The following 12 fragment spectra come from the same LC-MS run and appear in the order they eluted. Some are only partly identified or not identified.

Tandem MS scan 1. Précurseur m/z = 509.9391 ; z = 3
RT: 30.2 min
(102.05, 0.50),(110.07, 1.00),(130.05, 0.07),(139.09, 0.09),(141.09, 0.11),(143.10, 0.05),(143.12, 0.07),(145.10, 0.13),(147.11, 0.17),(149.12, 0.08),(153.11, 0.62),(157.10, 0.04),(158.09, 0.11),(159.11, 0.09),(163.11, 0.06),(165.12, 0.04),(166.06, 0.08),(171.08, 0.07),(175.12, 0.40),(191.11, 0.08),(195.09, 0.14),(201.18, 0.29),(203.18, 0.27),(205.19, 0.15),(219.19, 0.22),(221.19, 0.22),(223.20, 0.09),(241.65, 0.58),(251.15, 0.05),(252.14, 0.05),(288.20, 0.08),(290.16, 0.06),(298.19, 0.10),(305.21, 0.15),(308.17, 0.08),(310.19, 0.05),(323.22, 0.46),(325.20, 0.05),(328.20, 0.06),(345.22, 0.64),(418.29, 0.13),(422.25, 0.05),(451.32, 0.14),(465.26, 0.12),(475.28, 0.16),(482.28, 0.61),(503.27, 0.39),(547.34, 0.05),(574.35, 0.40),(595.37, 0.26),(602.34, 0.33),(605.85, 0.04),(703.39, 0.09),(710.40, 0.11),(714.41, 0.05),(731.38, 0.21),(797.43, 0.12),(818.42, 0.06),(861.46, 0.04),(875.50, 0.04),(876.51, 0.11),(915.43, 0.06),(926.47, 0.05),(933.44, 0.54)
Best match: [+304.2054]-Q[-17.0265]SVESDIHGLR
ID confidence: 0.75
Runners-up: anything else (0.25)
Ions assigned: y1 175.12; y2 288.20; y3 345.22; y4 482.28; y4^2 241.65; y5 595.37; y5^2 298.19; y6 710.40; y7 797.43; y8 926.47; b2 503.27; b3 602.34; b4 731.38; b5 818.42; b6 933.44; y1-NH3 158.09; y3-NH3 328.20; y4-NH3 465.26; b6-H2O 915.43; a2 475.28; a3 574.35; a4 703.39; internal HG 195.09; internal IH 251.15; internal IHG 308.17; Imm-E 102.05; Imm-H 110.07

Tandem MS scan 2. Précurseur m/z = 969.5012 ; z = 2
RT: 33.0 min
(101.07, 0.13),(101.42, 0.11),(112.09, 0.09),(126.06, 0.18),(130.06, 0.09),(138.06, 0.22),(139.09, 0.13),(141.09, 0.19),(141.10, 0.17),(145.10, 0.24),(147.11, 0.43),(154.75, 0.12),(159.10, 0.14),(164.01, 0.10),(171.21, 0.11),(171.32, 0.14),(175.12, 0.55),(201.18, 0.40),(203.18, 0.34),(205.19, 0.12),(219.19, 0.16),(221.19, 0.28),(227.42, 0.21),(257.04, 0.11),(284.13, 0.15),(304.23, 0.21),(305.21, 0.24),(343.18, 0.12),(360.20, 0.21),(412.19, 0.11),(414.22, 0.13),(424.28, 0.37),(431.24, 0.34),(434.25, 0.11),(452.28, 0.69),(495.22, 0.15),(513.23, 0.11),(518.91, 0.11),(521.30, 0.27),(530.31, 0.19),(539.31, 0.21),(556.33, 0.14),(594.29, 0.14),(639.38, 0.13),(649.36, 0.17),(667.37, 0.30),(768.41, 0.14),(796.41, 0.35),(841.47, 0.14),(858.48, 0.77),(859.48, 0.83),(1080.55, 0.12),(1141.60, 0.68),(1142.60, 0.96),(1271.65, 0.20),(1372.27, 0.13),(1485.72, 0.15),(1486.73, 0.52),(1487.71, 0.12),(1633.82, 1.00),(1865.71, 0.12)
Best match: [+304.2054]-FSQEPADQTVVAGQR at M+1
ID confidence: 0.99
Ions assigned: y1 175.12; y3 360.20; y4 431.24; y5 530.31; y8 858.48; y11 1141.60; y14 1485.72; b1 452.28; b2 539.31; b3 667.37; b4 796.41; y3-NH3 343.18; y4-NH3 414.22; y8-NH3 841.47; b2-H2O 521.30; b3-H2O 649.36; a1 424.28; a3 639.38; internal PAD 284.13; internal PADQT 513.23; Imm-Q 101.07; Imm-R-NH3 112.09; y8 iso1 859.48; y11 iso1 1142.60; y14 iso1 1486.73

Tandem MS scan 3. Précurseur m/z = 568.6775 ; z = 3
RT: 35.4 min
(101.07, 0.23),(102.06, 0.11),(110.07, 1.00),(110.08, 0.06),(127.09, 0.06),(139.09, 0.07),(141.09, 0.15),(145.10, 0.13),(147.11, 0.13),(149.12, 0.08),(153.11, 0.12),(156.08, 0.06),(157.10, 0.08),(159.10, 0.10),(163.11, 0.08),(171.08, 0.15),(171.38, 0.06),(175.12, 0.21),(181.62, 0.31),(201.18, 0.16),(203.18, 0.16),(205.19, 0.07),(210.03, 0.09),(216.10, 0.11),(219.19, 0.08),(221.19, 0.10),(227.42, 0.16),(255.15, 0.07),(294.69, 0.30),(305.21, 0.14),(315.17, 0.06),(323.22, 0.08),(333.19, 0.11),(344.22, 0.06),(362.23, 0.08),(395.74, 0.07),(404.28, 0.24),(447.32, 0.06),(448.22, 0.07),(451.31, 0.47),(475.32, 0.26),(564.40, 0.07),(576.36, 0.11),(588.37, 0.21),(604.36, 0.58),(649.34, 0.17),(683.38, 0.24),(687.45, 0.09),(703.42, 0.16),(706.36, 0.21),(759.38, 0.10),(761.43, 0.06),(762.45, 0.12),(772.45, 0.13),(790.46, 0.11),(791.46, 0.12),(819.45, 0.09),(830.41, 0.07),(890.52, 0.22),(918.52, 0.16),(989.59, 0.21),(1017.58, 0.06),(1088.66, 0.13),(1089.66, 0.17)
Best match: [+304.2054]-LE[+57.0215]VSQVVHK[+304.2054]
ID confidence: 0.30
Runners-up: anything else (0.70)
Ions assigned: y1 451.31; y2 588.37; y2^2 294.69; y3 687.45; y3^2 344.22; b2 604.36; b3 703.42; b4 790.46; b5 918.52; b6 1017.58; b4-H2O 772.45; a2 576.36; a5 890.52; a6 989.59; Imm-Q 101.07; Imm-H 110.07; whole tag 305.21

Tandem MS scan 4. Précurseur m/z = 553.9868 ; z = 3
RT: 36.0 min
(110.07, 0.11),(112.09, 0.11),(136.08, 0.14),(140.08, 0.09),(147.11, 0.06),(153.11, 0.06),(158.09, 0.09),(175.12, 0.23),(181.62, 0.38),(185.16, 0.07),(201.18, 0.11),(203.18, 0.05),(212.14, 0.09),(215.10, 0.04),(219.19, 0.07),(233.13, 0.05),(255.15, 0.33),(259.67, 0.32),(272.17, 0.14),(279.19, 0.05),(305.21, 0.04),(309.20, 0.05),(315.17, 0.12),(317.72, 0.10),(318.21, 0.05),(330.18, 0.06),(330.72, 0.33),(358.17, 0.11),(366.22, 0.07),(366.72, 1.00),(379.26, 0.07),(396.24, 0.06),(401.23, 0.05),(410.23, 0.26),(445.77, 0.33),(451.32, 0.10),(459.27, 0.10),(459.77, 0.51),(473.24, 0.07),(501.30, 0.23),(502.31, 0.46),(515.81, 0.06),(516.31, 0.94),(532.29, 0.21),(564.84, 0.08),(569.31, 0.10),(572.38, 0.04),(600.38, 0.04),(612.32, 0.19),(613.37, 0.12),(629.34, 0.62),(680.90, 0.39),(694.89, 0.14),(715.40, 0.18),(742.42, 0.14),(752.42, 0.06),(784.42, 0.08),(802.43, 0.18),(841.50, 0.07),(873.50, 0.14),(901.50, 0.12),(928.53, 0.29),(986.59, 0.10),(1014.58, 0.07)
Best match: unknown

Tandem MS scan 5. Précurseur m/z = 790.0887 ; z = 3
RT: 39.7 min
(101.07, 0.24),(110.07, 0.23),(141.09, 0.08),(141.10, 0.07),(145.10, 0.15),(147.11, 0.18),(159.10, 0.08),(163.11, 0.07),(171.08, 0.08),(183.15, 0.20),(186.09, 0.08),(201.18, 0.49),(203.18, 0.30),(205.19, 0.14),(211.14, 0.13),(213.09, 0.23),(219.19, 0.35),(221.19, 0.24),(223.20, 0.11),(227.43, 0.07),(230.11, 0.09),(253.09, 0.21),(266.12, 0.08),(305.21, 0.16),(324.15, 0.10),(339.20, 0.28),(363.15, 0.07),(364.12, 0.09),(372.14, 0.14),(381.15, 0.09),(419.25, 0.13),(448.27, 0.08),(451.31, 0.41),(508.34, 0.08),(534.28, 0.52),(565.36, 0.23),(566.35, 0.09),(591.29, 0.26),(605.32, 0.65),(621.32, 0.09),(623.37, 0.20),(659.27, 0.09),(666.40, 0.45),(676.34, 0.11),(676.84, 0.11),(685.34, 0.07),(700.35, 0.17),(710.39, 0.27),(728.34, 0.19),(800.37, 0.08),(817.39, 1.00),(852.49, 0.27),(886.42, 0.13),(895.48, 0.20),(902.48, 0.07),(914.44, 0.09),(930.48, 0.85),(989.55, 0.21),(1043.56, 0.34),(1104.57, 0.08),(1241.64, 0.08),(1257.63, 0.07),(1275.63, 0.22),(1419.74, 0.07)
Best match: [+304.2054]-NDAPDLILSTQGQSGDK[+304.2054] at M+1
ID confidence: 0.95
Ions assigned: y1 451.31; y2 566.35; y3 623.37; y4 710.39; y6 895.48; b1 419.25; b2 534.28; b3 605.32; b5 817.39; b6 930.48; b7 1043.56; b4-NH3 685.34; b5-NH3 800.37; a6 902.48; Imm-Q 101.07; whole tag 305.21

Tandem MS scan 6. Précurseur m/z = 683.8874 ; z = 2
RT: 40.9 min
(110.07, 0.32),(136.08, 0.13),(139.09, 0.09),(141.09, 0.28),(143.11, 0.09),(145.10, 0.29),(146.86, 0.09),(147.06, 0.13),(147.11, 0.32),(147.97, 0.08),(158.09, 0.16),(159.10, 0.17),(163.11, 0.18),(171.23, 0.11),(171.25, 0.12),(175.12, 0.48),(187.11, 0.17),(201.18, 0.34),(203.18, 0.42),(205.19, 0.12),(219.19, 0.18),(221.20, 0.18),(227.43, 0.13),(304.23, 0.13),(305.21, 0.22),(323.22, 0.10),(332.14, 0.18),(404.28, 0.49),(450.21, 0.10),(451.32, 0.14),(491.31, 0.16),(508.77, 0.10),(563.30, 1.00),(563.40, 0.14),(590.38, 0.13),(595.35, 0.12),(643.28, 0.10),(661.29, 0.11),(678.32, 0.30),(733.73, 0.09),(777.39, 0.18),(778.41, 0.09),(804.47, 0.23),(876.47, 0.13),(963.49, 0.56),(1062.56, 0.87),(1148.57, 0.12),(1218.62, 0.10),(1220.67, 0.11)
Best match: [+304.2054]-VSVVDLTC[+71.0371]R
ID confidence: 0.75
Runners-up: anything else (0.25)
Ions assigned: y1 175.12; y3 450.21; y4 563.30; y5 678.32; y6 777.39; y7 876.47; y8 963.49; b1 404.28; b2 491.31; b3 590.38; b5 804.47; y1-NH3 158.09; y2-NH3 332.14; y5-NH3 661.29

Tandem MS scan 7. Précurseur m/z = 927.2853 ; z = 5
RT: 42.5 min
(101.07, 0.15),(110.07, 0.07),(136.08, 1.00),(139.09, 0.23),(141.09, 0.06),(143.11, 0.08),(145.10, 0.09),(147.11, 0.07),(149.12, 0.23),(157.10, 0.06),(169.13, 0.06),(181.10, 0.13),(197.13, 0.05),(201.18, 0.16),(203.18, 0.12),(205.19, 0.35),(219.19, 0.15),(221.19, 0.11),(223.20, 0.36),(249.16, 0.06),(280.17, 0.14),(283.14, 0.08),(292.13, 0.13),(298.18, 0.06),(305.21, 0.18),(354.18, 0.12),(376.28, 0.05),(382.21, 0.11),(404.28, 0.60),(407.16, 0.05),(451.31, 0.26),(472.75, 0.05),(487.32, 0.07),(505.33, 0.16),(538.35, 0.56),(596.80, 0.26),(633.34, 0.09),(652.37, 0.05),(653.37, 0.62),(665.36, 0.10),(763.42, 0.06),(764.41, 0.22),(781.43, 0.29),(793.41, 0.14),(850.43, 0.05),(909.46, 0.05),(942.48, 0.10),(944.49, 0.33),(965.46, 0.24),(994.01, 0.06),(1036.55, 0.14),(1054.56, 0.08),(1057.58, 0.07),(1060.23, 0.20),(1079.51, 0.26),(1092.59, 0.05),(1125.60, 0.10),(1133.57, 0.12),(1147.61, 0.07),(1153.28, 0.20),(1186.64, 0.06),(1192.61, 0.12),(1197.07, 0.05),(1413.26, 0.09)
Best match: [+304.2054]-VTC[+57.0215]QGDNLGSSYVQWHQQK[+304.2054]PGQAPVTVIYQDSK[+304.2054] at M+1
ID confidence: 0.90
Ions assigned: y1 451.31; y2 538.35; y3 653.37; y4 781.43; y5 944.49; y5^2 472.75; y6 1057.58; b1 404.28; b2 505.33; b3 665.36; b4 793.41; b5 850.43; b6 965.46; b7 1079.51; b18^2 1197.07; b19^3 942.48; y4-H2O 763.42; y4-NH3 764.41; y4-H2O^2 382.21; b2-H2O 487.32; a1 376.28; internal PV-CO 169.13; internal PV 197.13; internal PGQ 283.14; internal YQ 292.13; internal PGQA 354.18; internal YQD 407.16; Imm-Q 101.07; Imm-H 110.07; Imm-Y 136.08

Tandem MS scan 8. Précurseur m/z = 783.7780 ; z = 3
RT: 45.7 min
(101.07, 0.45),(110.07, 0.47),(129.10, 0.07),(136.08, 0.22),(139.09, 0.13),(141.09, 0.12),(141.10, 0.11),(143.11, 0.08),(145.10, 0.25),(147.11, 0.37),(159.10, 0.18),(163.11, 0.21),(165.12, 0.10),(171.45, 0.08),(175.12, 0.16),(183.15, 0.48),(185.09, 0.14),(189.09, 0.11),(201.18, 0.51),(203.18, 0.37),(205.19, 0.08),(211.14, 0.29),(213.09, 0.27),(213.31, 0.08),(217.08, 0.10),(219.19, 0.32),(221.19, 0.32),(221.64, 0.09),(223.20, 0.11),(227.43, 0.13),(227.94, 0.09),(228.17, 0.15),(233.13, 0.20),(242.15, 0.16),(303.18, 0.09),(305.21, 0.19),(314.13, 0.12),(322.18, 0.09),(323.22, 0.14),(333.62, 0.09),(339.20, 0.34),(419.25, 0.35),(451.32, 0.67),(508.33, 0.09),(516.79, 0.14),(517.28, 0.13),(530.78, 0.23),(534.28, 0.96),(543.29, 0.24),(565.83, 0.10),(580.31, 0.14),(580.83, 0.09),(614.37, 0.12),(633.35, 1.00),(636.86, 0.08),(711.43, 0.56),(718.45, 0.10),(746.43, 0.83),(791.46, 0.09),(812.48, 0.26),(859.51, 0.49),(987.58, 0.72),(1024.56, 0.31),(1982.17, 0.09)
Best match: [+304.2054]-NN[+0.9840]VILQPLQPDTPYK[+304.2054]
ID confidence: 0.95
Ions assigned: y1 451.32; y3 711.43; y4 812.48; y6 1024.56; b1 419.25; b2 534.28; b3 633.35; b4 746.43; b5 859.51; b6 987.58; internal PL-CO 183.15; internal PD-CO 185.09; internal DT-CO 189.09; internal PL 211.14; internal PD 213.09; internal DT 217.08; internal LQ 242.15; internal PDT 314.13; internal LQP 339.20; Imm-Q 101.07; Imm-Y 136.08; whole tag 305.21

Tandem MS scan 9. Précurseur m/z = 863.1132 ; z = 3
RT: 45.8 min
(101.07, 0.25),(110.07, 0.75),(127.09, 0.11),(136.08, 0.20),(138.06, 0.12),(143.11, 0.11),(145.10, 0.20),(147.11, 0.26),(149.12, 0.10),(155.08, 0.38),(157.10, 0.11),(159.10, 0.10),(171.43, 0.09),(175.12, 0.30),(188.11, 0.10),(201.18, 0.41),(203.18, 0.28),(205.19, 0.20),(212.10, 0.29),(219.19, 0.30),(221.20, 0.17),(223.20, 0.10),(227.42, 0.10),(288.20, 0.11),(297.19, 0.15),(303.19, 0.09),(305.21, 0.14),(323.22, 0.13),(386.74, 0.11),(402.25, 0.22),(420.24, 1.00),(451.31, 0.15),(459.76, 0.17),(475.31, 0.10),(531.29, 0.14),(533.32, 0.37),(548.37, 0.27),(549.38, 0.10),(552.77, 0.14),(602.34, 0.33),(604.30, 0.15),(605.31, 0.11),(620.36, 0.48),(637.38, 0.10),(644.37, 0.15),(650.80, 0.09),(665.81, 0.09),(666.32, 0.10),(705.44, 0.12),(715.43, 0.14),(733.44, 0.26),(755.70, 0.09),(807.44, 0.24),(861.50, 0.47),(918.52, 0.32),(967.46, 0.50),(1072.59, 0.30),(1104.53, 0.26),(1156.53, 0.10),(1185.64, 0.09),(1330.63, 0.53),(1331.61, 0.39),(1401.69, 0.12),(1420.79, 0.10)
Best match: [+304.2054]-DISLQGPGLAPEHC[+57.0215]YIENLR at M+1
ID confidence: 0.99
Ions assigned: y1 175.12; y2 288.20; y3 402.25; y4 531.29; y5 644.37; y6 807.44; y7 967.46; y8 1104.53; y8^2 552.77; y10 1330.63; y10^2 665.81; b1 420.24; b2 533.32; b3 620.36; b4 733.44; b5 861.50; b6 918.52; b8 1072.59; b3-H2O 602.34; b4-H2O 715.43; a4 705.44; internal GP-CO 127.09; internal GP 155.08; internal GPG 212.10; Imm-Q 101.07; Imm-H 110.07; Imm-Y 136.08; whole tag 305.21

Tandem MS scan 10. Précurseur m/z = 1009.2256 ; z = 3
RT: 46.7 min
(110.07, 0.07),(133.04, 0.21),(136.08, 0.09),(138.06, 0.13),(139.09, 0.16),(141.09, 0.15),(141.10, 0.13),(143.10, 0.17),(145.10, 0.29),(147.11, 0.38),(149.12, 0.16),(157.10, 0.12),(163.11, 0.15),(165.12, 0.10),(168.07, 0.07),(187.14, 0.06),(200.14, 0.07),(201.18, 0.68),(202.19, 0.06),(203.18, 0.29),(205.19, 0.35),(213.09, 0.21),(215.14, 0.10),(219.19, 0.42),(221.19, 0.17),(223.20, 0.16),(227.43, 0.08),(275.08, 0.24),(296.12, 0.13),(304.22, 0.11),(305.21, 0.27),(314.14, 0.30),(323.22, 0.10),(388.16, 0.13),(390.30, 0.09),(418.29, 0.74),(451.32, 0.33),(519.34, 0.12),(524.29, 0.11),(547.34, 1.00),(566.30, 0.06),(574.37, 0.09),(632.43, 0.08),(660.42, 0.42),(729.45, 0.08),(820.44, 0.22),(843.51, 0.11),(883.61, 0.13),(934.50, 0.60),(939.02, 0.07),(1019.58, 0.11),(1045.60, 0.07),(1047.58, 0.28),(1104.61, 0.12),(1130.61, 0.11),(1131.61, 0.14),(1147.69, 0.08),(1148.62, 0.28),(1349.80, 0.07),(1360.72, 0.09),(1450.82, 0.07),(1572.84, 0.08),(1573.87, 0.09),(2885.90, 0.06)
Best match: [+304.2054]-LEIC[+57.0215]NLTPDTLTSDTYK[+304.2054]K[+304.2054] at M+1
ID confidence: 0.99
Ions assigned: y1 451.32; y2 883.61; y4^2 574.37; y6 1349.80; y7 1450.82; y11^2 939.02; b1 418.29; b2 547.34; b3 660.42; b4 820.44; b5 934.50; b6 1047.58; b7 1148.62; b9 1360.72; b7-H2O 1130.61; b7-NH3 1131.61; a1 390.30; a2 519.34; a3 632.43; a6 1019.58; internal LT-CO 187.14; internal PD 213.09; internal LT 215.14; internal C[+57.0215]N 275.08; internal TPD-H2O 296.12; internal TPD 314.14; internal IC[+57.0215]N 388.16; Imm-C(cam) 133.04; Imm-Y 136.08; whole tag 305.21

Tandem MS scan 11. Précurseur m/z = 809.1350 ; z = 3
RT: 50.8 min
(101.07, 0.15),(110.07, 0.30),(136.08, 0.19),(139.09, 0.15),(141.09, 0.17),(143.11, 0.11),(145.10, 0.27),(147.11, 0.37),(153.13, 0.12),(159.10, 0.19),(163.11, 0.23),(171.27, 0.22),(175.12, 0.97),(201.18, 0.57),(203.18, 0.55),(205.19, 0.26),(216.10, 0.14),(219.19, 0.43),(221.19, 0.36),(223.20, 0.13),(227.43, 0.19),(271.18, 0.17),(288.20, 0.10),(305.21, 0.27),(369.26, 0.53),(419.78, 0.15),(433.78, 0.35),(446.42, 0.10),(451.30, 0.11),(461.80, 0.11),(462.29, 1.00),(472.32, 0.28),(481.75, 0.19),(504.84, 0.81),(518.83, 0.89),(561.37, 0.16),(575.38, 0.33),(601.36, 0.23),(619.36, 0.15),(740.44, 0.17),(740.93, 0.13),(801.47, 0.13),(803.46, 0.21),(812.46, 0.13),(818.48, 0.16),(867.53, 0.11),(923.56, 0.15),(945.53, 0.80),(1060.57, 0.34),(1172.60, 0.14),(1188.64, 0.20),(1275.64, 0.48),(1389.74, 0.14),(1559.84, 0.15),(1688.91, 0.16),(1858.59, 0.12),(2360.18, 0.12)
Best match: [+304.2054]-K[+304.2054]EGLISQDGSSLEALLR at M+1
ID confidence: 0.99
Ions assigned: y1 175.12; y2 288.20; y4 472.32; y5 601.36; y7 801.47; y9 945.53; y10 1060.57; y11 1188.64; y12 1275.64; b1^2 369.26; b2^2 433.78; b3 923.56; b3^2 462.29; b4^2 518.83; b5^2 575.38; b8^2 740.44; b10^2 812.46; y2-NH3 271.18; b10-H2O^2 803.46; internal SQ 216.10; Imm-Q 101.07; whole tag 305.21

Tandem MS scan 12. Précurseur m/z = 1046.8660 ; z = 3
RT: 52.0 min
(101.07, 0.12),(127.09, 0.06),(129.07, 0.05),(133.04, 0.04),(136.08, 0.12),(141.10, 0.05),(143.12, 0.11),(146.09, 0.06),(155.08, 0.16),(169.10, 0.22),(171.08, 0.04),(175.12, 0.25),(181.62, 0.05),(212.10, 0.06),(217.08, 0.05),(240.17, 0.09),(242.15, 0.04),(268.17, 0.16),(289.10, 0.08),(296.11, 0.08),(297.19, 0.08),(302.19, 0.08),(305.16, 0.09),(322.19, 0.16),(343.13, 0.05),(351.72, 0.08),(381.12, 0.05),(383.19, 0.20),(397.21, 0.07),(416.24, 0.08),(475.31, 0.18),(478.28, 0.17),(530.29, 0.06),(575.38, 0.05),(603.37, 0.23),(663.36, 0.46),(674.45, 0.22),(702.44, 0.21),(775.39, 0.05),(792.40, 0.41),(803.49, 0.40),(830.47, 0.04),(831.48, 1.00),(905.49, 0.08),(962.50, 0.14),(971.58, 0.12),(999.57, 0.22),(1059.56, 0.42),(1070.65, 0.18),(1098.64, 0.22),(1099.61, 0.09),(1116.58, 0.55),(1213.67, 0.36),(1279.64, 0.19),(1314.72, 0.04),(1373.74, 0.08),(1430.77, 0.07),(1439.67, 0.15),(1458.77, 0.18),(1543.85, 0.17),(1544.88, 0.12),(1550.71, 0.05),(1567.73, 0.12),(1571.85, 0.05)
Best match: none found

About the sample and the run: Sample origin: Capra hircus. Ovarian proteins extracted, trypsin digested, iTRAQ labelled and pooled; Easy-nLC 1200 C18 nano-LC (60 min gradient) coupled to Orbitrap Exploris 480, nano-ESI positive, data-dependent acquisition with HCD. Conditions of this sample: strain: Anhui white goat; material: ovary; itraq mix: prepubertal and pubertal ovaries. enzyme=trypsin.